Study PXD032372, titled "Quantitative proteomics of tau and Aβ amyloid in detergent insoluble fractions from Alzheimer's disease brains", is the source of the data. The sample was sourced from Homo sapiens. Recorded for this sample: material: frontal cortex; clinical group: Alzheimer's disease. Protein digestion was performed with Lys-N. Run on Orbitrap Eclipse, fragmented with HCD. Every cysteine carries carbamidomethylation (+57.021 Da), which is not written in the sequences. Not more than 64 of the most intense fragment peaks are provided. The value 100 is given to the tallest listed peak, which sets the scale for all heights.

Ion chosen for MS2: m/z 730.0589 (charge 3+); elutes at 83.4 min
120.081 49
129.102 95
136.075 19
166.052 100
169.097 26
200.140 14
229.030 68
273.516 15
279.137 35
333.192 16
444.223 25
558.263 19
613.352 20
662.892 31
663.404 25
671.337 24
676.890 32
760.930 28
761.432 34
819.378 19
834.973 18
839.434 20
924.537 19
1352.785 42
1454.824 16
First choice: KAVGPEITKTDLVPAFQNLM[+15.9949]
Confidence in the match: 90%
Precursor error: -2.8 ppm
Matched intensity: 55%
Bond coverage: 6 of 19
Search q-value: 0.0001
Protein: Serine/threonine-protein phosphatase 2A 65 kDa regulatory subunit A alpha isoform (PPP2R1A, P30153)
Location: 272-291
Neutral mass: 2187.155 Da
Peak annotations:
120.081 49 immonium F
129.102 95 unknown
136.075 19 unknown
166.052 100 y(1)
169.097 26 internal-PA
200.140 14 b(2)
229.030 68 unknown
273.516 15 unknown
279.137 35 y(2)
333.192 16 unknown
444.223 25 internal-PAFQ
558.263 19 internal-PAFQN
613.352 20 unknown
662.892 31 unknown
663.404 25 unknown
671.337 24 unknown
676.890 32 b(13)++
760.930 28 b(15)++
761.432 34 b(15)++ isotope
819.378 19 y(7)-NH3
834.973 18 unknown
839.434 20 unknown
924.537 19 b(9)
1352.785 42 b(13)
1454.824 16 unknown